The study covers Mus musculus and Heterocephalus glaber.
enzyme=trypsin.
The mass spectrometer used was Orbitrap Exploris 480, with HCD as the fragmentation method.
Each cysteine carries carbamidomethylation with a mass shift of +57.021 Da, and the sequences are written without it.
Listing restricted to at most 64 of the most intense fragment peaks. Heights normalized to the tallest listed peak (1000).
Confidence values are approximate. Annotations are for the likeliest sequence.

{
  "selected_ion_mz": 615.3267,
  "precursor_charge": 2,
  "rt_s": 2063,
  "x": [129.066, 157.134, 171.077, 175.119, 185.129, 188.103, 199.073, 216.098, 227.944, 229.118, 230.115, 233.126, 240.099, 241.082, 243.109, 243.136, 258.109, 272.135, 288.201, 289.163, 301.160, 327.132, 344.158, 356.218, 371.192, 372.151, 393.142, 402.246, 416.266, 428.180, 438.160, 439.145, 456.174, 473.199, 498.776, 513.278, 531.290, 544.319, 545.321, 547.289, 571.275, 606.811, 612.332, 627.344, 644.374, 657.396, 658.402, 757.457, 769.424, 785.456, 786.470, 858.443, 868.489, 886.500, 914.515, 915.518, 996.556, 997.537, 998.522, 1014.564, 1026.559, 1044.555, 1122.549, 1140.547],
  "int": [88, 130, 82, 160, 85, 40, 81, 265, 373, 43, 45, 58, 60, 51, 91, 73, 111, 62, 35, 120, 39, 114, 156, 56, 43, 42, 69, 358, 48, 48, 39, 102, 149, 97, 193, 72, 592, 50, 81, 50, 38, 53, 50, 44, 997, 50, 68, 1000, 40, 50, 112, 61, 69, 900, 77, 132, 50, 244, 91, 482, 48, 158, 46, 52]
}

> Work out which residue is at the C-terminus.
The residue is arginine (R).

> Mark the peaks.
175.119: y1, 289.163: y2, 402.246: y3, 531.290: y4, 644.374: y5, 757.457: y6, 886.500: y7, 1014.564: y8, 216.098: b2, 344.158: b3, 473.199: b4, 272.135: y2-NH3, 513.278: y4-H2O, 627.344: y5-NH3, 868.489: y7-H2O, 996.556: y8-H2O, 997.537: y8-NH3, 498.776: y8-H2O++, 199.073: b2-NH3, 327.132: b3-NH3, 456.174: b4-NH3, 188.103: a2, 606.811: parent-NH3++, 230.115: int. QE-CO, 240.099: int. QE-H2O, 243.109: int. NQ, 243.136: int. EL, 258.109: int. QE, 356.218: int. ELL, 371.192: int. QEL, 372.151: int. NQE

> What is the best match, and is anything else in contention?
  TNQELLEINR, probability 99%

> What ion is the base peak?
At m/z 757.457: y6, corresponding to the last 6 residues (LLEINR), charge 1+.

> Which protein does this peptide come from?
Annexin (Anxa2, A0AAX6PMW9, Heterocephalus glaber), residues 136 to 145.

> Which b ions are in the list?
b2, b3 and b4.

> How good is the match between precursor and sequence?
Calculation gives m/z 615.3279, hence an error of -1.9 ppm.